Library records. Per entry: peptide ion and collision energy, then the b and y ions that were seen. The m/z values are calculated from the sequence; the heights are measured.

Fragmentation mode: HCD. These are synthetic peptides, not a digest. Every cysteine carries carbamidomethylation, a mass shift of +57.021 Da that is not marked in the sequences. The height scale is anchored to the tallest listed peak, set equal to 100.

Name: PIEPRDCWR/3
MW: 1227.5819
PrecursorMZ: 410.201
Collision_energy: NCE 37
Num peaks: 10
175.119 24 y1+
211.144 6 b2+
340.187 2 b3+
361.198 6 y2+
396.682 4 y5++
445.208 100 y6++
509.730 5 y7++
521.229 22 y3+
566.272 26 y8++
636.256 20 y4+

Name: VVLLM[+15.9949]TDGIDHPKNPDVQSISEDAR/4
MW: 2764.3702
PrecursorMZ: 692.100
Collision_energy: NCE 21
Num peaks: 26
199.144 38 b2+
246.156 10 y2+
312.228 12 b3+
425.312 5 b4+
453.220 5 y8++
490.226 5 y4+
577.258 32 y5+
620.989 5 b17+++
659.992 2 y18+++
663.675 10 b18+++
690.342 8 y6+
730.381 5 b20+++
732.017 8 y20+++
759.391 8 b21+++
777.374 20 y7+
778.389 10 y14++
781.029 27 y21+++
818.724 35 y22+++
845.444 10 b8+
856.418 100 y23+++
881.446 2 b16++
889.441 5 y24+++
905.432 5 y8+
930.980 8 b17++
995.009 2 b18++
1038.525 2 b19++

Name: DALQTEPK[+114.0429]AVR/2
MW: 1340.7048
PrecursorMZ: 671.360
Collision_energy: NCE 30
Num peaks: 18
175.119 8 y1+
187.071 26 b2+
274.187 4 y2+
300.155 24 b3+
342.711 11 y5++
345.224 8 y3+
428.214 6 b4+
457.756 2 y7++
521.786 6 y8++
529.262 6 b5+
578.328 6 y9++
587.362 2 y4+
658.304 2 b6+
684.415 92 y5+
813.458 36 y6+
914.505 100 y7+
1042.564 42 y8+
1155.648 3 y9+

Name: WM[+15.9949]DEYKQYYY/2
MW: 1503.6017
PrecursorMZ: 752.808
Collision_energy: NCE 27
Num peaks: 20
182.081 59 y1+
334.122 42 b2+
345.145 100 y2+
449.149 11 b3+
499.208 5 b7++
508.208 5 y3+
578.192 18 b4+
580.740 23 b8++
636.266 5 y4+
662.271 10 b9++
741.255 22 b5+
764.361 22 y5+
869.350 15 b6+
927.425 20 y6+
997.408 28 b7+
1056.467 12 y7+
1160.472 54 b8+
1171.494 49 y8+
1318.530 20 y9+
1323.535 15 b9+

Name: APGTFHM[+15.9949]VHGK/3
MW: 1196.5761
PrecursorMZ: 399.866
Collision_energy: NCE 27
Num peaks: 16
147.113 11 y1+
169.097 14 b2+
204.134 30 y2+
294.152 7 y5++
341.193 18 y3+
362.682 11 y6++
436.216 14 y7++
440.262 11 y4+
474.235 16 b5+
486.740 9 y8++
515.250 100 y9++
526.243 5 b10++
563.777 61 y10++
587.297 18 y5+
724.356 14 y6+
871.424 7 y7+

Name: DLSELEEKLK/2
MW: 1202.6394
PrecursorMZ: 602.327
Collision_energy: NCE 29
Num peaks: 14
147.113 18 y1+
229.118 45 b2+
316.150 11 b3+
388.292 7 y3+
444.755 3 y7++
445.193 7 b4+
488.271 62 y8++
517.334 9 y4+
544.814 18 y9++
646.377 27 y5+
759.461 39 y6+
816.362 4 b7+
888.504 27 y7+
975.536 100 y8+

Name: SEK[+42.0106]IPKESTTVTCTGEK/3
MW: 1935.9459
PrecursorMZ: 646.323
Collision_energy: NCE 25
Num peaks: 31
147.113 1 y1+
217.082 16 b2+
348.155 7 y6++
387.187 45 b3+
397.689 6 y7++
427.735 1 b7++
434.225 3 y4+
448.213 4 y8++
471.251 3 b8++
498.737 1 y9++
500.271 25 b4+
521.774 2 b9++
572.298 9 b10++
594.255 11 y5+
597.324 1 b5+
621.832 5 b11++
670.822 5 y12++
672.356 4 b12++
695.303 56 y6+
719.348 100 y13++
775.890 35 y14++
794.371 24 y7+
854.462 4 b7+
860.943 58 y15++
895.419 18 y8+
941.494 1 b8+
996.467 4 y9+
1042.542 6 b9+
1083.499 4 y10+
1143.589 6 b10+
1212.541 3 y11+

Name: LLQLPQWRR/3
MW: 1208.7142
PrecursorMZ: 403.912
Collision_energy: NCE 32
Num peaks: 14
175.119 39 y1+
227.175 11 b2+
259.153 2 y3++
323.183 2 y4++
331.220 1 y2+
355.234 4 b3+
371.709 80 y5++
428.251 45 y6++
492.280 100 y7++
517.299 4 y3+
548.822 74 y8++
645.358 2 y4+
742.411 29 y5+
855.495 3 y6+